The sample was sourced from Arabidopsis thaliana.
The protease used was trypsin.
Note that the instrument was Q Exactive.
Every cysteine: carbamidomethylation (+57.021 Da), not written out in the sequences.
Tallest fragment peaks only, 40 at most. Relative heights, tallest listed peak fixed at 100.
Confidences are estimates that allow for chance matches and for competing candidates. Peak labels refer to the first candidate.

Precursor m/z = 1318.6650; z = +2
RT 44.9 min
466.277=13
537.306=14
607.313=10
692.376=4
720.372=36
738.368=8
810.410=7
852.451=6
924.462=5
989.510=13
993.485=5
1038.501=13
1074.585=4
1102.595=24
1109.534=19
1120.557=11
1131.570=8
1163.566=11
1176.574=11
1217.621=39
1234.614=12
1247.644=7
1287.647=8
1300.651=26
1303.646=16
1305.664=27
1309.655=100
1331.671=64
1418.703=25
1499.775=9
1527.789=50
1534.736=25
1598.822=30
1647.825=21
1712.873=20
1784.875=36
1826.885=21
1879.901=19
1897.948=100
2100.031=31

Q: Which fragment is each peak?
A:
537.306,y5
810.410,y7
924.462,y8
1038.501,y9
1109.534,y10
1305.664,y12
1534.736,y14
1647.825,y15
1784.875,y16
1120.557,y20(2+)
852.451,b8
989.510,b9
1102.595,b10
1217.621,b11
1331.671,b12
1527.789,b14
1598.822,b15
1712.873,b16
1897.948,b18
2100.031,b19
1287.647,y12-18
1176.574,y21-17(2+)
607.313,b6-17
1309.655,parent-18(2+)

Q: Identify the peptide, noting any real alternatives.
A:
1) GPLENLLDHLDNPVANNAW(+15.99)AFATK	very likely

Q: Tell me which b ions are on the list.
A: b8, b9, b10, b11, b12, b14, b15, b16, b18 and b19.

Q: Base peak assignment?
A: The peak at m/z 1309.655 is assigned to parent-18(2+), which represents the whole peptide after loss of water.